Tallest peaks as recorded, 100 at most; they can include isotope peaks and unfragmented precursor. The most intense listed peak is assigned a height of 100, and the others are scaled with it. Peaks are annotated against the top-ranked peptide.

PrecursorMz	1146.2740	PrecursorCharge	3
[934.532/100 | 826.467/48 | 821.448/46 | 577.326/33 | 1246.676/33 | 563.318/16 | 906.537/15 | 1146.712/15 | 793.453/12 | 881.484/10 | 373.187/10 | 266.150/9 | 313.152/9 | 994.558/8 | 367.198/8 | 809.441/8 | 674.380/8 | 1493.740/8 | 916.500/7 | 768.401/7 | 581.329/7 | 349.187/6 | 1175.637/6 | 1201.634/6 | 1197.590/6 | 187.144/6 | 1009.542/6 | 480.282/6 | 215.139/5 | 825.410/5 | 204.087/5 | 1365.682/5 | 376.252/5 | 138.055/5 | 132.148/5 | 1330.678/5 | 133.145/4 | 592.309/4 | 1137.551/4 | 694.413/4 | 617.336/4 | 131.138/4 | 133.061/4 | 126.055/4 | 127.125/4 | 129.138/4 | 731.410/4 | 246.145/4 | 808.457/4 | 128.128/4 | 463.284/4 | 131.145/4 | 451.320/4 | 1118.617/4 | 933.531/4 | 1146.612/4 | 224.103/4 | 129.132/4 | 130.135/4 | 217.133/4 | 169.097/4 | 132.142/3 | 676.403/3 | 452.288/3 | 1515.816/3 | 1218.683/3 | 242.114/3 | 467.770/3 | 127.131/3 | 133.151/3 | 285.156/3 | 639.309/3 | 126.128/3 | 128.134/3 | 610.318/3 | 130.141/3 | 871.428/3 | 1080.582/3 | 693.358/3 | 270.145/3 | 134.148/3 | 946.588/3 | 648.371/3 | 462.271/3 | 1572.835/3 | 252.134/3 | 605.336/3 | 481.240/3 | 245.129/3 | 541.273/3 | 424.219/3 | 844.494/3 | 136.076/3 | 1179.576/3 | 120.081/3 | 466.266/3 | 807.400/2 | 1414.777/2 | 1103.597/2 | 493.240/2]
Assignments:
246.145,y2
826.467,y8
994.558,y10
376.252,b1
463.284,b2
577.326,b3
674.380,b4
821.448,b5
934.532,b6
1118.617,b8
1175.637,b9
1246.676,b10
1414.777,b12
1515.816,b13
1572.835,b14
808.457,y8-H2O
809.441,y8-NH3
793.453,a5
906.537,a6
1218.683,a10
169.097,AP internal
187.144,TL-CO internal
215.139,TL internal
217.133,PF-CO internal
224.103,PSG-H2O internal
242.114,PSG internal
245.129,PF internal
252.134,PAT-H2O internal
266.150,PAP internal
270.145,PAT internal
313.152,TNP internal
367.198,PPAT internal
373.187,PFQ internal
424.219,PATGP internal
480.282,PPATL internal
481.240,PSGAPA internal
581.329,PPATLT internal
120.081,Imm-F
126.128,reporter
127.125,reporter
127.131,reporter
128.128,reporter
128.134,reporter
129.132,reporter
129.138,reporter
130.135,reporter
130.141,reporter
131.138,reporter
131.145,reporter
132.142,reporter
132.148,reporter
133.145,reporter
133.151,reporter
134.148,reporter
Likeliest peptide: (+304.21)-ASNPFLPSGAPATGPSVTNPFQPAPPATLTLN (very strong)
PTMs: a TMTpro tag on the N-terminus
Elemental formula: C150[13C]7H243N37[15N]2O47
Precursor error: +0.1 ppm
Bonds covered: 15 of 31
From protein: Epsin-1 (Epn1, O88339)
Measured neutral mass: 3435.800 Da
Cleavage: one end was not made by the enzyme
Order not shown by the fragments: P7-S8, P11-A12, P15-Q22, P23-A24, P25-T30, L31-N32

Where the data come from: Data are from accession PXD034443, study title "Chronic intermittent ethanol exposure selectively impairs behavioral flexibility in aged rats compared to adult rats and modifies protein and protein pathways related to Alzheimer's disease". Sample from Rattus norvegicus. Young adult (8 weeks) and aged (70 weeks) rats received ethanol or water by gavage every other day ten times, then were tested for spatial memory and behavioral flexibility. Hippocampal proteomes and phosphoproteomes were compared between ethanol- and water-treated rats within each age group using TMTpro multiplexing, with one plex per age group fractionated into many runs. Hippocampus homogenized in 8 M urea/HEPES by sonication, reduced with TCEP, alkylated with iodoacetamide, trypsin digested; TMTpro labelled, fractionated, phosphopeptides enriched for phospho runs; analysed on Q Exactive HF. The sample: material: hippocampus; time: young adult (8 weeks old at start); tmt mix: ethanol gavage and water gavage rats; fraction: 12. Proteins were cut into peptides with trypsin. Data acquired on Q Exactive HF.